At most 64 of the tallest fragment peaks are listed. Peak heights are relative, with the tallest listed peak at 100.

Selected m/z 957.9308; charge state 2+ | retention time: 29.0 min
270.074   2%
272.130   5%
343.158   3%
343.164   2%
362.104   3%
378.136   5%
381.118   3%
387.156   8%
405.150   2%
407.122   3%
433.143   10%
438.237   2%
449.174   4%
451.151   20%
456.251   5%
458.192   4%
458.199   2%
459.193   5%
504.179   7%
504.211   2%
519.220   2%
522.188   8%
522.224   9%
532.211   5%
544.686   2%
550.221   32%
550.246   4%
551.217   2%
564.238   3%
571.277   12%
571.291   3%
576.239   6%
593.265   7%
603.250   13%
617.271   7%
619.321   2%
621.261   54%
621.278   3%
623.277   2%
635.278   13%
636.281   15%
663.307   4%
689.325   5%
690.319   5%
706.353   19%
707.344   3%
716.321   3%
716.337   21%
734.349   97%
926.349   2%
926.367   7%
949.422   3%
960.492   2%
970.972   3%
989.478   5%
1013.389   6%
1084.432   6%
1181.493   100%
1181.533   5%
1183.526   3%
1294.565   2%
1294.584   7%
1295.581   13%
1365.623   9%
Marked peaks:
y8: 926.367
y9: 1013.389
y10: 1084.432
y11: 1181.493
y12: 1294.584
y13: 1365.623
b5: 550.246
b6: 621.278
b7: 734.349
b10: 989.478
b6-H2O: 603.250
b7-H2O: 716.337
prec-NH3 2+: 949.422
Candidate: YDTAVALPASGDDEEYAK 0.85
Theoretical neutral mass: 1913.8531 Da
Mass error: -3.1 ppm
Bond coverage: 6 of 17
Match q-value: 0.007
From protein: Oxygen-evolving enhancer protein 1, chloroplastic (PSBO, P46483)
Position in protein: 258-275

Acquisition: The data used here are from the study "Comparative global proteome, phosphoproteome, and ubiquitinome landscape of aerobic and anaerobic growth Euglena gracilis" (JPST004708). Organism: Euglena gracilis. For digestion, trypsin was used.